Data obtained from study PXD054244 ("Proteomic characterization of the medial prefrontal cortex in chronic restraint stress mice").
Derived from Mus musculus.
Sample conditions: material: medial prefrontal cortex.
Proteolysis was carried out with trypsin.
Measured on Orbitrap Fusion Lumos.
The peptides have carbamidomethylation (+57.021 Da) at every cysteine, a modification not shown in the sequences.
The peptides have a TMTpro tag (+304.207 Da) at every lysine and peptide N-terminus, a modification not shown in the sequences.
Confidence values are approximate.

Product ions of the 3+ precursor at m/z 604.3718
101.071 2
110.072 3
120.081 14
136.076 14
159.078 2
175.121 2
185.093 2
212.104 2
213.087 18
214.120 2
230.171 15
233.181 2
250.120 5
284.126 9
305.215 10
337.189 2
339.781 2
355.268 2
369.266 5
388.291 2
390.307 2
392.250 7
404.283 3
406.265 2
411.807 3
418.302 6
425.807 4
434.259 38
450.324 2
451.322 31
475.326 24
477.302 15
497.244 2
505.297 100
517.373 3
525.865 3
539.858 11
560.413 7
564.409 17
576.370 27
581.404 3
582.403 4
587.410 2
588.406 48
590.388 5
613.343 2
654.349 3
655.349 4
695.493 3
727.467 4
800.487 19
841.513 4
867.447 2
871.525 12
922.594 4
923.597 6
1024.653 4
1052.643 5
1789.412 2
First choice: LGIPDAVNYIK
P(correct): 99%
Mods: only the fixed ones | Molecular formula: C72[13C]14H141N15[15N]4O22 | Precursor error: +4.7 ppm | Matched intensity: 37% | Protein's organism: Mus musculus | Neutral mass: 1810.094 Da | Stretches of unproven order: P4-D5
Annotated peaks: 136.076 imm Y; 284.126 internal-PDA; 305.215 intact tag; 390.307 a1; 418.302 b1; 451.322 y1; 475.326 b2; 560.413 a3; 564.409 y2; 588.406 b3; 727.467 y3; 800.487 b5; 841.513 y4; 871.525 b6